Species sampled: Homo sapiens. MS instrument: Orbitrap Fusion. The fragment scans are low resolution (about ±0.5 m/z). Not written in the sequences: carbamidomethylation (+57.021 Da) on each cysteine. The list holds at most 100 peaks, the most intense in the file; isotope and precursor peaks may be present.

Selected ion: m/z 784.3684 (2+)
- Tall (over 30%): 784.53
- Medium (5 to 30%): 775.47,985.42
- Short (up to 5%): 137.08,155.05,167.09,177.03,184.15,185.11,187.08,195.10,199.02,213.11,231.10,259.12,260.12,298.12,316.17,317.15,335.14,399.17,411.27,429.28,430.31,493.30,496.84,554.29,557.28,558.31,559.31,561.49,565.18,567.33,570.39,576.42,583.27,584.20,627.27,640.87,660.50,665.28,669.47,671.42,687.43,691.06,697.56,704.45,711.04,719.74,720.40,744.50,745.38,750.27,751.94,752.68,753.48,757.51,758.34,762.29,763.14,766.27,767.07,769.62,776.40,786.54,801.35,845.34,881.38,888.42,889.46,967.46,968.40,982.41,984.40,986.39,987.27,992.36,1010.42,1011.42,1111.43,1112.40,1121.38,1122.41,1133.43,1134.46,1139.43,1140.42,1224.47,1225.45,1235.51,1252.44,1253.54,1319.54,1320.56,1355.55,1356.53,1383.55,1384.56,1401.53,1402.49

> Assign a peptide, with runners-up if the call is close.
ETGER[+10.0083]PSNEEIMR[+10.0083] 99%

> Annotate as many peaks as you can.
185.11 y1; 316.17 y2; 429.28 y3; 558.31 y4; 687.43 y5; 801.35 y6; 888.42 y7; 985.42 y8; 576.42 y9(2+); 719.74 y12(2+); 231.10 b2; 583.27 b5; 881.38 b8; 1010.42 b9; 1139.43 b10; 1252.44 b11; 1383.55 b12; 167.09 y1-18; 298.12 y2-18; 411.27 y3-18; 967.46 y8-18; 1319.54 y11-18; 213.11 b2-18; 399.17 b4-18; 565.18 b5-18; 750.27 b7-17; 992.36 b9-18; 1121.38 b10-18; 1235.51 b11-17; 982.41 a9; 1111.43 a10; 1355.55 a12; 775.47 p-18(2+); 430.31 y3 iso1; 559.31 y4 iso1; 584.20 b5 iso1; 889.46 y7 iso1; 986.39 y8 iso1; 1011.42 b9 iso1; 1140.42 b10 iso1; 1253.54 b11 iso1; 1384.56 b12 iso1

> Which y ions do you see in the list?
y1, y2, y3, y4, y5, y6, y7, y8, y9 and y12.

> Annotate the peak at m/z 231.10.
Peak at m/z 231.10, assigned b2: the first 2 residues (ET), charge 1+.

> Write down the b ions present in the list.
b2, b5, b8, b9, b10, b11 and b12.

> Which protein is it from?
Mitochondrial proton/calcium exchanger protein (LETM1, O95202), residues 295 to 307.